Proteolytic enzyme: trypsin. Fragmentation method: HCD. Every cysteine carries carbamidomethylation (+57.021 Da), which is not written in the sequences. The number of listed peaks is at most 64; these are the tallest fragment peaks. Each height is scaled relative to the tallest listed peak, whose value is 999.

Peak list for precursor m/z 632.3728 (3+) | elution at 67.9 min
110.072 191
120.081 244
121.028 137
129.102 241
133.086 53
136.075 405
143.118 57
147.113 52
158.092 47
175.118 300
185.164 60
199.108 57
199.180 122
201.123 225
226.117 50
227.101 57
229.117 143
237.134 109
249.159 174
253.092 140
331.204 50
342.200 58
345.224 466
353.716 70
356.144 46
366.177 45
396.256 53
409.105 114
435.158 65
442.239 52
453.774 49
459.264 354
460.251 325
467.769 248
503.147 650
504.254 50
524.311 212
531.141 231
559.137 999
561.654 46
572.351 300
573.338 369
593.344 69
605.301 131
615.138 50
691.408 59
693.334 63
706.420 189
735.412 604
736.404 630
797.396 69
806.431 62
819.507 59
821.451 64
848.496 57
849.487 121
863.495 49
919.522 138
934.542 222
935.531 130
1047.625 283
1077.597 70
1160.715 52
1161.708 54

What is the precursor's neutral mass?
With 1.00728 as the proton mass, (m/z − 1.00728) × 3 = 1894.097 Da.

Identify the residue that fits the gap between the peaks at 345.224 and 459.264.
The gap amounts to 114.040; the matching residue is asparagine (N) at residue mass 114.043.

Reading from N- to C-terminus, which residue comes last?
Arginine, i.e. R.

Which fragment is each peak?
175.118 is y1; 345.224 is y3; 459.264 is y4; 572.351 is y5; 735.412 is y6; 848.496 is y7; 593.344 is b5; 706.420 is b6; 353.716 is b6++; 819.507 is b7; 934.542 is b8; 467.769 is b8++; 1047.625 is b9; 524.311 is b9++; 1160.715 is b10; 158.092 is y1-NH3; 442.239 is y4-NH3; 342.200 is internal-DII; 366.177 is internal-HDI; 110.072 is imm H; 136.075 is imm Y; 1161.708 is b10 13C

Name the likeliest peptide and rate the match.
KLVHDIIDLIYLNGLR
Probability correct: 0.99
Competing matches: none

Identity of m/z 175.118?
The peak at m/z 175.118 is assigned to y1, which represents the last residue (R), charge 1+.